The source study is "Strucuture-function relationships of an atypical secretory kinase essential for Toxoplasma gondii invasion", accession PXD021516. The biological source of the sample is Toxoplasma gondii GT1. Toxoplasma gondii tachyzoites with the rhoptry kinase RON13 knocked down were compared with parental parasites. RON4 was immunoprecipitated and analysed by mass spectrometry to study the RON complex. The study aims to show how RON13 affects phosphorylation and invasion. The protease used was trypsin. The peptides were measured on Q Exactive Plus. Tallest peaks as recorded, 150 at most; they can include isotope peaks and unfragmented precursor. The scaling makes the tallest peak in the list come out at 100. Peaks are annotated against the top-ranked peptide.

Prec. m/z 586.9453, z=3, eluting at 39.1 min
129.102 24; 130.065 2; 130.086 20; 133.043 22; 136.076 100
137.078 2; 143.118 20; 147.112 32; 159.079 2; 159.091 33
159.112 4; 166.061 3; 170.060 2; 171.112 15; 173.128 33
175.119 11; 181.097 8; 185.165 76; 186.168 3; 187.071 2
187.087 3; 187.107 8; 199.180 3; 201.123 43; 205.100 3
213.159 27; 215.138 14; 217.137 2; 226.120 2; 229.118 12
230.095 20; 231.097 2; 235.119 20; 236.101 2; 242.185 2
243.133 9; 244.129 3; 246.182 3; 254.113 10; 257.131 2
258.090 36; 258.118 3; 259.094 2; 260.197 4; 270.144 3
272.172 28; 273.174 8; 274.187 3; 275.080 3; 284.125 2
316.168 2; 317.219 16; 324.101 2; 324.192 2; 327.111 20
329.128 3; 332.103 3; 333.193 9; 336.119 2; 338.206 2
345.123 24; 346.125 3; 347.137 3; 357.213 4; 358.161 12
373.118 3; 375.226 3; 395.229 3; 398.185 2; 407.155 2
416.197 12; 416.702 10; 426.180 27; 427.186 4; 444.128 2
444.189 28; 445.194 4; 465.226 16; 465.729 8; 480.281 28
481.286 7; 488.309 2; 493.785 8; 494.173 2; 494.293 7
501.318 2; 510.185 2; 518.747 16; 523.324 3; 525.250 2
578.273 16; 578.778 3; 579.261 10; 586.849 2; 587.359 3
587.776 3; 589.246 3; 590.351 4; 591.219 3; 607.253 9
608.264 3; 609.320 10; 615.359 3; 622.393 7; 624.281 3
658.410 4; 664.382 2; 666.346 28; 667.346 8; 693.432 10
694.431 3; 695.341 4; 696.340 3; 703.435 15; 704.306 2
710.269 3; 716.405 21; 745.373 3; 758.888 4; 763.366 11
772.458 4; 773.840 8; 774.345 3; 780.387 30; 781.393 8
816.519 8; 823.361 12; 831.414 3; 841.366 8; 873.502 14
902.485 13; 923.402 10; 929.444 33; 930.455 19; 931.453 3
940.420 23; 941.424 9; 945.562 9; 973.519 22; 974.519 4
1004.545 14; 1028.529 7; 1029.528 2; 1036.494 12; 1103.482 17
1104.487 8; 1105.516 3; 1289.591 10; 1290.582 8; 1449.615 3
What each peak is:
mz,ion
136.076,immonium Y
185.165,a2+
147.112,y1+
780.387,y7+
480.281,y4+
666.346,y6+
444.189,internal-PC(+57.02)SV
213.159,b2+
345.123,internal-PC(+57.02)S
129.102,y1-H2O+
940.420,y8+
133.043,immonium C(cam)
130.086,y1-NH3+
327.111,internal-PC(+57.02)S-H2O
1103.482,y9+
317.219,y3+
763.366,y7-NH3+
609.320,y5+
923.402,y8-NH3+
1289.591,y11+
607.253,internal-PC(+57.02)SVY
941.424,y8+ 13C
781.393,y7+ 13C
1104.487,y9+ 13C
667.346,y6+ 13C
773.840,y13++
481.286,y4+ 13C
260.197,y2+
445.194,internal-PC(+57.02)SV 13C
159.112,y3++
347.137,internal-C(+57.02)SV
329.128,internal-C(+57.02)SV-H2O
1449.615,y12+
332.103,internal-C(+57.02)NG
774.345,y13++ 13C
186.168,a2+ 13C
346.125,internal-PC(+57.02)S 13C
242.185,y2-H2O+
407.155,internal-GEYG
137.078,immonium Y 13C
Candidate peptides:
- VIPC(+57.02)SVYC(+57.02)NGEYGLK [0.99]
Molecular formula: C77H119N19O24S2 | Error: +1.4 ppm | Explained intensity: 42% | Residues whose order the peaks leave open: V1-I2, S5-V6
Looks chimeric with: AVMTNGLLEVK, charge 2, m/z 587.83; its peaks: b2+ 171.112, y2+ 246.182, y3+ 375.226, y4+ 488.309, y6+ 658.410, y7+ 772.458, y8+ 873.502, y9+ 1004.545